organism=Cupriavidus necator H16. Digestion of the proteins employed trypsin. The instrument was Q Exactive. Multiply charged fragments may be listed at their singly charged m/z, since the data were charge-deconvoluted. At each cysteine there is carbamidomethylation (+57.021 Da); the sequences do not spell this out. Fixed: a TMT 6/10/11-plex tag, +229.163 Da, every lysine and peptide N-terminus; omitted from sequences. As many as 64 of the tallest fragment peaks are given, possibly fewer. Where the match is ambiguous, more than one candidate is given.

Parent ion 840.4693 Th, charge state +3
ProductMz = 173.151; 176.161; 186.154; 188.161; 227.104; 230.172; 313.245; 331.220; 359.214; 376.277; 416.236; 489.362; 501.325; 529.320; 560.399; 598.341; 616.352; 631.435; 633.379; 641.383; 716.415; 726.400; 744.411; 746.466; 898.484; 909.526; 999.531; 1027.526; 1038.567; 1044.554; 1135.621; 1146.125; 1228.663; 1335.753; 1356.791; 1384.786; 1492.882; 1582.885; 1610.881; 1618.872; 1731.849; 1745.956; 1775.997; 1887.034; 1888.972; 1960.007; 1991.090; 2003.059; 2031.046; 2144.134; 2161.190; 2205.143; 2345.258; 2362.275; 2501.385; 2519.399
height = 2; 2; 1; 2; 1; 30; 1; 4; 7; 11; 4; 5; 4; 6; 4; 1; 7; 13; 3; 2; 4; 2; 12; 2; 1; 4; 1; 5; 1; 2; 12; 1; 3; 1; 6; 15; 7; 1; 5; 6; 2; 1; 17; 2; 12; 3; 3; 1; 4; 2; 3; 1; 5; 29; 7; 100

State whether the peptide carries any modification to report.
None to report.

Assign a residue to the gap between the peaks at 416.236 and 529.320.
A gap of 113.084 fits leucine or isoleucine (L/I), residue mass 113.084.

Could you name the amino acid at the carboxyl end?
That is lysine (K).

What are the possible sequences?
EGLSQPGEKPEYDAALK - high, 99%

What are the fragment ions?
227.104: internal-PE
230.172: tag ion
331.220: a(1)+
359.214: b(1)+
376.277: y(1)+
416.236: b(2)+
489.362: y(2)+
501.325: a(3)+
529.320: b(3)+
560.399: y(3)+
598.341: b(4)-H2O+
616.352: b(4)+
631.435: y(4)+
641.383: internal-PGEK
716.415: a(5)+
726.400: b(5)-H2O+
744.411: b(5)+
746.466: y(5)+
898.484: b(7)+
909.526: y(6)+
999.531: a(8)+
1027.526: b(8)+
1038.567: y(7)+
1135.621: y(8)+
1356.791: a(9)+
1384.786: b(9)+
1492.882: y(9)+
1582.885: a(11)+
1610.881: b(11)+
1775.997: y(12)+
1887.034: y(13)-NH3+
1888.972: b(13)+
1960.007: b(14)+
1991.090: y(14)+
2003.059: a(15)+
2031.046: b(15)+
2144.134: b(16)+
2161.190: y(16)+
2519.399: precursor+

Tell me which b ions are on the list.
b1, b2, b3, b4, b5, b7, b8, b9, b11, b13, b14, b15 and b16.

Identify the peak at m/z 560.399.
The peak at m/z 560.399 is the ion y(3)+, which here means the last 3 residues (ALK), charge 1+.

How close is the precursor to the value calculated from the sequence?
The expected m/z is 840.4702, making the error -1.1 ppm.